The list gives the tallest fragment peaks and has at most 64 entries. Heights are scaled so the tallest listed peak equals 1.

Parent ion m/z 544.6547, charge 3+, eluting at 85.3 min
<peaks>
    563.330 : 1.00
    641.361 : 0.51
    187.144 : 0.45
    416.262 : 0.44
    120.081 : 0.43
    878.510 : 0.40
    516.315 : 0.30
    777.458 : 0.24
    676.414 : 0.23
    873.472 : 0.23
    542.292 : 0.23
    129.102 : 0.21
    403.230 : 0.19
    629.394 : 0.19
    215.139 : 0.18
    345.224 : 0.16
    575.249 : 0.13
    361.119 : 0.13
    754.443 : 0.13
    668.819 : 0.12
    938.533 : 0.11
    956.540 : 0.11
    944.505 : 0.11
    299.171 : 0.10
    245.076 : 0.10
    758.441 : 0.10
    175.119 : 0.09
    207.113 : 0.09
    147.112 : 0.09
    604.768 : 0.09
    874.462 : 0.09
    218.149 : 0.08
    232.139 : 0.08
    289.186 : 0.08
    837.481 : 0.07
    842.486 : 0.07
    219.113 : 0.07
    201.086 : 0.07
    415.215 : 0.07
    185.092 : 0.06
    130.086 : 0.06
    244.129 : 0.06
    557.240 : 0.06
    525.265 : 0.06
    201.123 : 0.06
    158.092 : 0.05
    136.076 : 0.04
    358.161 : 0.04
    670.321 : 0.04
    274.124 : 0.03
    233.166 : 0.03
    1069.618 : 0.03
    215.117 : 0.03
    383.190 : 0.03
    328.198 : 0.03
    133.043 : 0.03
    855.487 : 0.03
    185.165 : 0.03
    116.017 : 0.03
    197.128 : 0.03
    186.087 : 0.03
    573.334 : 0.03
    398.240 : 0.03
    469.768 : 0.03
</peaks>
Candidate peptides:
  KDIGQVITTLFALGR (confidence 99%)
Modifications: none | Elemental formula: C74H126N20O21 | Theoretical neutral mass: 1630.9406 Da | Precursor error: +1.0 ppm | Share of listed intensity explained: 56% | Backbone bonds with an ion: 11 of 14 | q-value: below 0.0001 | Protein match: Calponin (100114168, A0A7M7LIR2) | Location: 104-118 | Species: Nasonia vitripennis | Neutral mass: 1630.942 Da | Order taken from the database: K1-D2, I3-Q5
Labelled peaks:
<peaks>
    563.330 : 1.00 = y5
    641.361 : 0.51 = b6
    187.144 : 0.45 = ?
    416.262 : 0.44 = y4
    120.081 : 0.43 = F immonium
    878.510 : 0.40 = y8
    516.315 : 0.30 = ?
    777.458 : 0.24 = y7
    676.414 : 0.23 = y6
    873.472 : 0.23 = ?
    542.292 : 0.23 = b5
    129.102 : 0.21 = ?
    403.230 : 0.19 = ?
    629.394 : 0.19 = ?
    215.139 : 0.18 = ?
    345.224 : 0.16 = y3
    575.249 : 0.13 = ?
    361.119 : 0.13 = ?
    754.443 : 0.13 = b7
    668.819 : 0.12 = ?
    938.533 : 0.11 = b9-H2O
    956.540 : 0.11 = b9
    944.505 : 0.11 = ?
    299.171 : 0.10 = internal IGQ
    245.076 : 0.10 = ?
    758.441 : 0.10 = ?
    175.119 : 0.09 = y1
    207.113 : 0.09 = ?
    147.112 : 0.09 = ?
    604.768 : 0.09 = ?
    874.462 : 0.09 = ?
    218.149 : 0.08 = ?
    232.139 : 0.08 = y2
    289.186 : 0.08 = ?
    837.481 : 0.07 = b8-H2O
    842.486 : 0.07 = ?
    219.113 : 0.07 = internal FA
    201.086 : 0.07 = ?
    415.215 : 0.07 = ?
    185.092 : 0.06 = ?
    130.086 : 0.06 = ?
    244.129 : 0.06 = b2
    557.240 : 0.06 = ?
    525.265 : 0.06 = b5-NH3
    201.123 : 0.06 = ?
    158.092 : 0.05 = y1-NH3
    136.076 : 0.04 = ?
    358.161 : 0.04 = ?
    670.321 : 0.04 = ?
    274.124 : 0.03 = ?
    233.166 : 0.03 = ?
    1069.618 : 0.03 = b10
    215.117 : 0.03 = y2-NH3
    383.190 : 0.03 = ?
    328.198 : 0.03 = y3-NH3
    133.043 : 0.03 = ?
    855.487 : 0.03 = b8
    185.165 : 0.03 = ?
    116.017 : 0.03 = ?
    197.128 : 0.03 = ?
    186.087 : 0.03 = internal GQ
    573.334 : 0.03 = ?
    398.240 : 0.03 = internal IGQV
    469.768 : 0.03 = b9-H2O²⁺
</peaks>
Likely interfering peptide: TIAEC(cam)LADELINAAK/3 at m/z 544.61, with y1 147.11, b2 215.14, y2 218.15, y3 289.19, y4 403.23, b4 415.22, y5 516.32, b5 575.25, y6 629.39, y7 758.44, y8 873.47, y9 944.51

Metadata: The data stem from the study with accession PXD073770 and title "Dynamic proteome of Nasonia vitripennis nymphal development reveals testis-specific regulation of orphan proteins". Sample from Nasonia vitripennis. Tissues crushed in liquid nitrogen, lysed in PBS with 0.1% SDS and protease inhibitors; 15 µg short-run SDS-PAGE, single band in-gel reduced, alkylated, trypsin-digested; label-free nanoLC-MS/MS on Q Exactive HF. For digestion, trypsin was used. Instrument = Q Exactive HF.